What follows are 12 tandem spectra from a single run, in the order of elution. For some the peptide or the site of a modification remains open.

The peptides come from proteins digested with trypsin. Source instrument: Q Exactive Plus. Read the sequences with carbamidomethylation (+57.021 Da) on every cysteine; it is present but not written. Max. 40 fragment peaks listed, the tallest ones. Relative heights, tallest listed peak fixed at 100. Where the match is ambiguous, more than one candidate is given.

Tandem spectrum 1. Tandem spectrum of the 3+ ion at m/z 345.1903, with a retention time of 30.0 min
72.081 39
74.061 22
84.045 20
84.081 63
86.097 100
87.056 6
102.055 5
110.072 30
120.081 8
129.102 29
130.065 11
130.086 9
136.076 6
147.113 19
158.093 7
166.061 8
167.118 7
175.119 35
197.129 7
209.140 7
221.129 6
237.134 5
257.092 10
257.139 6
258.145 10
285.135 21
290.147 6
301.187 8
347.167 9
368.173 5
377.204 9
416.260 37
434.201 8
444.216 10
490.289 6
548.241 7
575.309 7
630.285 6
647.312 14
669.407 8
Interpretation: KEDAVLTEK via the M+1 peak
Chance of being right: 95%
Order taken from the database: K1-E2, D3-A4, T7-E8
Ions assigned:
V immonium 72.081
y1++ 74.061
E-H2O immonium 84.045
K-NH3 immonium 84.081
L/I immonium 86.097
E immonium 102.055
y1-H2O 129.102
y1-NH3 130.086
y1 147.113
y4-NH3++ 237.134
b2 258.145
y3 377.204
b4 444.216
y4 490.289

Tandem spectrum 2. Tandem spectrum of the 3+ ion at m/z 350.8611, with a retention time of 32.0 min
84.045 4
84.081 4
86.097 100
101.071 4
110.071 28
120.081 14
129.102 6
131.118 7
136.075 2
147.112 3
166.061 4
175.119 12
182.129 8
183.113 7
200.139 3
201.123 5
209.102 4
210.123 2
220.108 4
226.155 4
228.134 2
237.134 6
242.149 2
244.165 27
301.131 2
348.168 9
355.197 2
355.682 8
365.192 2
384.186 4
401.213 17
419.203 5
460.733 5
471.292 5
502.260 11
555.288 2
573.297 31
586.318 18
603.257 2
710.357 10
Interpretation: LQVHATPER
Chance of being right: 99%
Peptide ends: one end was not made by the enzyme | Order taken from the database: L1-Q2, P7-E8
Ions assigned:
E-H2O immonium 84.045
L/I immonium 86.097
Q immonium 101.071
H immonium 110.071
y1 175.119
int. QV-CO 200.139
int. HA 209.102
int. QV 228.134
int. VH 237.134
b2 242.149
y6++ 355.682
int. QVH 365.192
y3-NH3 384.186
y3 401.213
y8-NH3++ 460.733
y4 502.260
y5-H2O 555.288
y5 573.297
y6 710.357

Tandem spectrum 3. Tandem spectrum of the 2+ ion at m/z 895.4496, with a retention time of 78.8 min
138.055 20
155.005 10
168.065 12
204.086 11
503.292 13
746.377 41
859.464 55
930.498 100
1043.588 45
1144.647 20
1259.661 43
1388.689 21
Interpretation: VSSQEDTLALNEVQTR
Chance of being right: 99%
Taxon: Plasmodium berghei | Peptide ends: one end was not made by the enzyme | Order taken from the database: V1-Q4, N11-E12, V13-R16
Ions assigned:
y4 503.292
y6 746.377
y7 859.464
y8 930.498
y9 1043.588
y10 1144.647
y11 1259.661
y12 1388.689

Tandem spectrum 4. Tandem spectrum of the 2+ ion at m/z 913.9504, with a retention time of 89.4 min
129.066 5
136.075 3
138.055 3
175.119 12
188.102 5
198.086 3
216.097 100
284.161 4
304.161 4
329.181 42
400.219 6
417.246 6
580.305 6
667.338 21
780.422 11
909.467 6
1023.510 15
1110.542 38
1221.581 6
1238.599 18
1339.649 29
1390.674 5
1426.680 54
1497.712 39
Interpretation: TNIASTQSNEISYLER via the M+1 peak
Chance of being right: 99%
Taxon: Plasmodium berghei | Order taken from the database: T1-N2
Ions assigned:
Y immonium 136.075
y1 175.119
a2 188.102
b2-H2O 198.086
b2 216.097
y2 304.161
b3 329.181
b4 400.219
y3 417.246
y4 580.305
y5 667.338
y6 780.422
y7 909.467
y8 1023.510
y9 1110.542
y10-NH3 1221.581
y10 1238.599
y11 1339.649
y12 1426.680
y13 1497.712

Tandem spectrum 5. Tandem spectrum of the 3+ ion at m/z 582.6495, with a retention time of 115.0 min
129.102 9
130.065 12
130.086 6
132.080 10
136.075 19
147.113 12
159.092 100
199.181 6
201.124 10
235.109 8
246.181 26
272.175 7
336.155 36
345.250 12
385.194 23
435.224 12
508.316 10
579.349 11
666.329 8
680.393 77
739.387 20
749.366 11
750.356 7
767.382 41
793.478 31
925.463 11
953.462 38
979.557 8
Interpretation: NNRPPSTWLTAYVVK
Chance of being right: 99%
Peptide ends: one end was not made by the enzyme | Order taken from the database: N1-R3, P4-S6
Ions assigned:
y1-H2O 129.102
y1-NH3 130.086
Y immonium 136.075
y1 147.113
W immonium 159.092
int. AY 235.109
y2 246.181
int. TAY 336.155
y3 345.250
b3 385.194
int. TAYV 435.224
y4 508.316
y5 579.349
b6 666.329
y6 680.393
a7 739.387
b7-H2O 749.366
b7-NH3 750.356
b7 767.382
y7 793.478
a8 925.463
b8 953.462
y8 979.557

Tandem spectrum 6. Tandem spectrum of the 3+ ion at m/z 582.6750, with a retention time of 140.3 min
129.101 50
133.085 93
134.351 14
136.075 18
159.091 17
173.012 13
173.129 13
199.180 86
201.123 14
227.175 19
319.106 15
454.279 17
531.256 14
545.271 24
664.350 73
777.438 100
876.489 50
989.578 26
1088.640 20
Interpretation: LLGNM(ox)IVIVLGH(ox)HLGK
Chance of being right: 60%
Alternative assignments: LLGNM(ox)IVIVLGHH(ox)LGK (10%)
Ions assigned under the best match:
y1-H2O 129.101
a2 199.180
b2 227.175
int. GNM(ox) 319.106
y4 454.279
b5 545.271
y6 664.350
y7 777.438
y8 876.489
y9 989.578
y10 1088.640

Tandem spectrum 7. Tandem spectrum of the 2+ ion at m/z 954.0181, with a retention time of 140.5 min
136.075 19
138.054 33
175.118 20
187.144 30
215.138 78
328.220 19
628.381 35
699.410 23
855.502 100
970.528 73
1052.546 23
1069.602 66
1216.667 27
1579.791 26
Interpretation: TILFDTFVN(deam)GVAPVEKR
Chance of being right: 99%
Order taken from the database: T1-I2, F4-T6, G10-V11, P13-K16
Ions assigned:
y1 175.118
a2 187.144
b2 215.138
b3 328.220
y5 628.381
y6 699.410
y8 855.502
y9 970.528
b9 1052.546
y10 1069.602
y11 1216.667
y14 1579.791

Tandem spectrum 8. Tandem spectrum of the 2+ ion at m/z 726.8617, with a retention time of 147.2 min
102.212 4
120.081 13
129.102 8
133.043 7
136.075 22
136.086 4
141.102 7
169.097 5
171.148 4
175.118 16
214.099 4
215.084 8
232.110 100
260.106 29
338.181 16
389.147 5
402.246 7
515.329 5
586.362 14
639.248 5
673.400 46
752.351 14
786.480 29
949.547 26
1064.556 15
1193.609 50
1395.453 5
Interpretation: CVEDYLSAILNR
Chance of being right: 99%
Peptide ends: one end was not made by the enzyme | Order taken from the database: C1-V2, L10-N11
Ions assigned:
a1 133.043
Y immonium 136.075
y1 175.118
a2 232.110
b2 260.106
b3 389.147
y3 402.246
y4 515.329
y5 586.362
y6 673.400
y7 786.480
y8 949.547
y9 1064.556
y10 1193.609

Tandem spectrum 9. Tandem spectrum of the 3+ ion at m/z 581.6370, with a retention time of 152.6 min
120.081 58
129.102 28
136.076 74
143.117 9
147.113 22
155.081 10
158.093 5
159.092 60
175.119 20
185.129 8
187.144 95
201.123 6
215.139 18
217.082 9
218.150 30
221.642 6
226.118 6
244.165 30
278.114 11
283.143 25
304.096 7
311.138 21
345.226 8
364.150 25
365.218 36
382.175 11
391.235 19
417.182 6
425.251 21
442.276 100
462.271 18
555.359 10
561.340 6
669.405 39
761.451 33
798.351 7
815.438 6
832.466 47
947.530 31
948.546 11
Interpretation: FYAIN(deam)GMIYNLPGLR
Chance of being right: 90%
Order taken from the database: F1-Y2, I4-M7, G13-L14
Ions assigned:
F immonium 120.081
Y immonium 136.076
int. PG 155.081
y1-NH3 158.093
y1 175.119
int. AI 185.129
y4++ 221.642
int. YN 278.114
a2 283.143
int. N(deam)GM 304.096
b2 311.138
y3 345.226
b3 382.175
int. IN(deam)GM 417.182
y4-NH3 425.251
y4 442.276
y5 555.359
y6 669.405
b7 798.351
y7-NH3 815.438
y7 832.466

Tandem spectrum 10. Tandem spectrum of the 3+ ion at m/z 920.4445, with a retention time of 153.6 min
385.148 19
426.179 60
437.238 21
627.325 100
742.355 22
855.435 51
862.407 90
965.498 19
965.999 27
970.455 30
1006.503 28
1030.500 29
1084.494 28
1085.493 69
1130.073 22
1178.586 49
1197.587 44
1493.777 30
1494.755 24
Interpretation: DTWPPACPPLEPAKLN(deam)DIDGFFTR via the M+1 peak
Chance of being right: 90%
Order taken from the database: D1-W3, P5-C7, P8-E11, P12-L15, G20-R24
Ions assigned:
b3-H2O 385.148
int. PPAC 426.179
int. PPLE 437.238
y5 627.325
y6 742.355
y7 855.435
y17++ 965.999
y8 970.455
y9 1085.493
y20++ 1130.073
y21++ 1178.586
y13 1494.755

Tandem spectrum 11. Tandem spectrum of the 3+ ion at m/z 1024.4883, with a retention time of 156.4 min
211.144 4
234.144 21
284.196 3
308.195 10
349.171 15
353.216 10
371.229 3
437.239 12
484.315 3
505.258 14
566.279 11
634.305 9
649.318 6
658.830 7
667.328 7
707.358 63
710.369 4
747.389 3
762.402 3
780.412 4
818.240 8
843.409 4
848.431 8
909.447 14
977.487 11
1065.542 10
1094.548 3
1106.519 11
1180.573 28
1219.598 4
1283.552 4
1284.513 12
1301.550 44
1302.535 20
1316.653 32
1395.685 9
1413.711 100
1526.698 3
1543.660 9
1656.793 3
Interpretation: LGLSIDEDDNN(deam)DIELPPLEETIEGVDSK via the M+1 peak
Chance of being right: 40%
Alternative assignments: LGLSIDEDDN(deam)NDIELPPLEETIEGVDSK via the M+1 peak (40%); LGLSIDEDDNNDIELPPLEETIEGVDSK via the M+2 peak (10%)
Taxon: Plasmodium berghei
Ions assigned under the best match:
int. LP 211.144
y2 234.144
b3 284.196
int. LPP 308.195
y3 349.171
b4-H2O 353.216
b4 371.229
int. ELPP 437.239
b5 484.315
y5 505.258
int. PPLEE 566.279
y6 634.305
y12++ 658.830
int. PPLEET 667.328
y13++ 707.358
b7-H2O 710.369
y7 747.389
b8 843.409
y8 848.431
y9 977.487
y10 1106.519
y11 1219.598
b12-H2O 1284.513
b12 1302.535
y12 1316.653
y13-H2O 1395.685
y13 1413.711

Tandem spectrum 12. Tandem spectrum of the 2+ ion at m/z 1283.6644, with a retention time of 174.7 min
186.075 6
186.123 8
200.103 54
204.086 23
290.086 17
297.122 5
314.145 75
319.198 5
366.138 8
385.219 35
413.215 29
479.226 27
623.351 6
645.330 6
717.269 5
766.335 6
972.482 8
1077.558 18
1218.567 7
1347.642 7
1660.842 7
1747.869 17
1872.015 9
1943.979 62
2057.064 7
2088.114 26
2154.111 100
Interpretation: AQNVPLPVSTLVEFVIAATDCTAK + a sodium ion in place of a proton (+21.982 Da) (site open)
Chance of being right: 90%
Ions assigned:
b2 200.103
b3-NH3 297.122
b3 314.145
y3 319.198
a4 385.219
b4 413.215
y4 479.226
b6 623.351
y7 766.335
y18++ 972.482
y20++ 1077.558
y12 1347.642
y15 1660.842
y16 1747.869
b18 1872.015
y18 1943.979
y19 2057.064
b20 2088.114
y20 2154.111